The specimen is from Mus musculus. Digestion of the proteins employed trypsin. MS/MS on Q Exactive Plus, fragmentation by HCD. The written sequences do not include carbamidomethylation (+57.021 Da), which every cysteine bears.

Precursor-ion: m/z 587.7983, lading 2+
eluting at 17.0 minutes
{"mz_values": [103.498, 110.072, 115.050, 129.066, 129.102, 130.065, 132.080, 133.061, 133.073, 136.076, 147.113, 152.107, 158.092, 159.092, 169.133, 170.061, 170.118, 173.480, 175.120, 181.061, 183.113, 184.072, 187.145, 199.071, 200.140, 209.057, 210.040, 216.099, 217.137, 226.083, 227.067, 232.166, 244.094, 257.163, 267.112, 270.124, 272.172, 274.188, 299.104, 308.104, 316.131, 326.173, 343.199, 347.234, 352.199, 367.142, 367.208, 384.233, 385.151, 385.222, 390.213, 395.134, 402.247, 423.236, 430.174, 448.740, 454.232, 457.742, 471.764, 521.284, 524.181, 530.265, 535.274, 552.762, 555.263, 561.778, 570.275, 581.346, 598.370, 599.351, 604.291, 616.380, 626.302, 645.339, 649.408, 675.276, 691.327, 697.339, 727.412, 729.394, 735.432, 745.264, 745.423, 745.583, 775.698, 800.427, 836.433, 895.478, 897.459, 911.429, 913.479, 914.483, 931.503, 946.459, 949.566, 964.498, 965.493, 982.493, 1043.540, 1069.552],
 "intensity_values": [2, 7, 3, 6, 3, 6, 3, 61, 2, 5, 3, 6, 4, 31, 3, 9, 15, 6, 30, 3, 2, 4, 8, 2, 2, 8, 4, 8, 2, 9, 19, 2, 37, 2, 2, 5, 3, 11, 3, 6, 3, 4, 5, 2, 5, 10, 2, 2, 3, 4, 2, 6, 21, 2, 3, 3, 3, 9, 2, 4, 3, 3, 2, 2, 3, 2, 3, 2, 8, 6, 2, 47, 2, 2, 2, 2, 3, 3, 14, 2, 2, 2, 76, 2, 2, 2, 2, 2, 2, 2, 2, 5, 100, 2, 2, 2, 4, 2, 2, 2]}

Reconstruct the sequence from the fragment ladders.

Neutral precursor mass: 1173.582 Da, from m/z 587.7983 at charge 2+.

The y-ion series, read from the C-terminus, with a start of 19.018 (water plus a proton):
y1 175.120: +156.102 = R
y2 274.188: +99.068 = V
y3 402.247: +128.059 = Q
y? 616.380: +214.133 = a gap (could be L/I + T, in either order)
y? 745.423: +129.043 = E
y? 931.503: +186.080 = W
MH+ exceeds the last y ion by 243.09, corresponding to a gap (could be D + Q, or E + N, or G + W, in either order)

b series, N-terminal residue first, counted from a proton (1.007):
b2 244.094: +243.087 = a gap (could be D + Q, or E + N, or G + W, in either order)
b3 430.174: +186.080 = W

From these steps alone: [243.087 Da]WE[214.133 Da]QVR.

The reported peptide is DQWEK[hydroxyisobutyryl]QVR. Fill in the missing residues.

243.087 = DQ (calculated 243.086)
214.133 = K[hydroxyisobutyryl] (calculated 214.132)
The whole peptide comes to 1173.578 Da, against 1173.582 measured.

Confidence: highly likely
Peaks accounted for: 158.09 y1-NH3; 159.09 imm(W); 175.12 y1; 216.10 a2; 226.08 b2-H2O; 227.07 b2-NH3; 244.09 b2; 257.16 y2-NH3; 274.19 y2; 316.13 int. WE; 343.20 int. K[hydroxyisobutyryl]Q; 385.22 y3-NH3; 402.25 y3; 430.17 b3; 457.74 y6-NH3^2+; 521.28 y7-H2O^2+; 530.27 int. WEK[hydroxyisobutyryl]; 598.37 y4-H2O; 599.35 y4-NH3; 616.38 y4; 727.41 y5-H2O; 745.42 y5; 914.48 y6-NH3; 931.50 y6